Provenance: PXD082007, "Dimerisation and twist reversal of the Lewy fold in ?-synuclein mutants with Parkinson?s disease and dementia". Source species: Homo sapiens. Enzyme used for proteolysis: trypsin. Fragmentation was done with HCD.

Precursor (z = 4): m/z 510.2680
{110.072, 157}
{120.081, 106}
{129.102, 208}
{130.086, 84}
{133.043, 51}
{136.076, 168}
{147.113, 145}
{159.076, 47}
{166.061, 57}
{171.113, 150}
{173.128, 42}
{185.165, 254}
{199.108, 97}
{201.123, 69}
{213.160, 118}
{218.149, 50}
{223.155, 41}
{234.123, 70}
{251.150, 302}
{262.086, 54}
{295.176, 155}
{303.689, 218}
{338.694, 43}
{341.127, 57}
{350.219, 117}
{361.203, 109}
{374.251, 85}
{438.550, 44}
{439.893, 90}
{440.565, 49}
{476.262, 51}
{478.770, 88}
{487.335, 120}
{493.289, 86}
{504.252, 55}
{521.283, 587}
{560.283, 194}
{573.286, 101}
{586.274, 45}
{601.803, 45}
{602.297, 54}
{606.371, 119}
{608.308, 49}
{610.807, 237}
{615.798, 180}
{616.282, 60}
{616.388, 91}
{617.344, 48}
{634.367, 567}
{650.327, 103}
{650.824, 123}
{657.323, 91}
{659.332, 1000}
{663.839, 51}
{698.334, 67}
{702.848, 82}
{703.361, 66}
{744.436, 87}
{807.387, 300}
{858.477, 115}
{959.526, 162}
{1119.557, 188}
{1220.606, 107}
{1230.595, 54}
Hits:
1) LHVGNISPTC[Carbamidomethyl]TNQELRAK | confident
Mods: carbamidomethylation on C10
Elemental formula: C85H144N28O28S
Error: +0.2 ppm
Intensity explained: 68%
Residues the ladder does not order: L1-H2, G4-N5, Q13-E14
Identified fragments: y11++ = 659.332 | b5+ = 521.283 | b6+ = 634.367 | b2+ = 251.150 | y10++ = 610.807 | y1-H2O+ = 129.102 | y9++ = 560.283 | y9+ = 1119.557 | y8+ = 959.526 | immonium H = 110.072 | int(PT-CO) = 171.113 | y1+ = 147.113 | y11-NH3++ = 650.824 | y4+ = 487.335 | a6+ = 606.371 | b3+ = 350.219 | y7+ = 858.477 | b7++ = 361.203 | y10+ = 1220.606 | y11-H2O++ = 650.327 | int(PT) = 199.108 | y11+++ = 439.893 | y6+ = 744.436 | a5+ = 493.289 | y3+ = 374.251 | y1-NH3+ = 130.086 | y12++ = 702.848 | y2-NH3+ = 201.123 | b5-NH3+ = 504.252 | y10-NH3++ = 602.297 | int(TC[Carbamidomethyl]) = 262.086 | immonium C(cam) = 133.043 | y2+ = 218.149 | b6-NH3+ = 617.344 | y10-H2O++ = 601.803 | a2+ = 223.155